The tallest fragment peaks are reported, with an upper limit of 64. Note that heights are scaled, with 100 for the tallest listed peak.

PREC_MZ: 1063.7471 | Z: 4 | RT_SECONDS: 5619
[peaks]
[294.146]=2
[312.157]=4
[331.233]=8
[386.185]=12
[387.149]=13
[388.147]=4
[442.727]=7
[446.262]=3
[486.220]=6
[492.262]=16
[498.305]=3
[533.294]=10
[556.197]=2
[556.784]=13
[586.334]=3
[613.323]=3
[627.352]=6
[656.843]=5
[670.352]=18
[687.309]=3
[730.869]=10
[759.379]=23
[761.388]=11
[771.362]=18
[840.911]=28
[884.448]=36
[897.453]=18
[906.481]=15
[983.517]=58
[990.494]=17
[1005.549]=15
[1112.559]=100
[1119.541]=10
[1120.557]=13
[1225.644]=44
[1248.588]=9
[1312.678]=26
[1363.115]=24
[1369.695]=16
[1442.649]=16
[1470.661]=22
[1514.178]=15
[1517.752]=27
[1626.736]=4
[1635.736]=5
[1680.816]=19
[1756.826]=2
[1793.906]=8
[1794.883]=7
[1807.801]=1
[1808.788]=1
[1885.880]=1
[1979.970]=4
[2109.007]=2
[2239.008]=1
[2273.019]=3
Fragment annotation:
331.23,y3 +LAK
446.26,y4 +D
533.29,y5 +S
670.35,y6 +H
906.48,y8 +HV
1005.55,y9 +V
730.87,y13 2+
1517.75,y14 +G
759.38,y14 2+
1680.82,y15 +Y
840.91,y15 2+
1793.91,y16 +L
897.45,y16 2+
1979.97,y17 +W
990.49,y17 2+
2109.01,y18 +E
1119.54,y19 2+ +E
1248.59,y21 2+ +EE
1363.12,y24 2+ +GGD
1470.66,y27 2+ +GGT
1514.18,y28 2+ +S
387.15,b4
486.22,b5 +V
771.36,b7 +ER
386.19,b7 2+
884.45,b8 +L
442.73,b8 2+
983.52,b9 +V
492.26,b9 2+
1112.56,b10 +E
556.78,b10 2+
1225.64,b11 +L
613.32,b11 2+
1312.68,b12 +S
656.84,b12 2+
1369.70,b13 +G
1756.83,b18
1885.88,b19 +E
2273.02,b22 +EEE
1626.74,y30-NH3 2+
498.31,int. VERL
Best match: [Acetyl]-SAGEVERLVELSGGTGGDEEEEWLYGGPWDVHVHSDLAK, secure, 99%
Mass error: -1.8 ppm
From protein: Pre-mRNA 3'-end-processing factor FIP1 (Fip1l1, Q9D824)
Protein positions: 2-40
Precursor neutral mass: 4250.959 Da

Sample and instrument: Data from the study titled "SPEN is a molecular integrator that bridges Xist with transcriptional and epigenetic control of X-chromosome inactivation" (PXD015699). Taxon: Mus musculus. Sample conditions: material: nuclear extract; extract: GFP-trap immunoprecipitate. Proteolytic enzyme: trypsin. The instrument in this experiment was Q Exactive HF-X; ions were fragmented by HCD.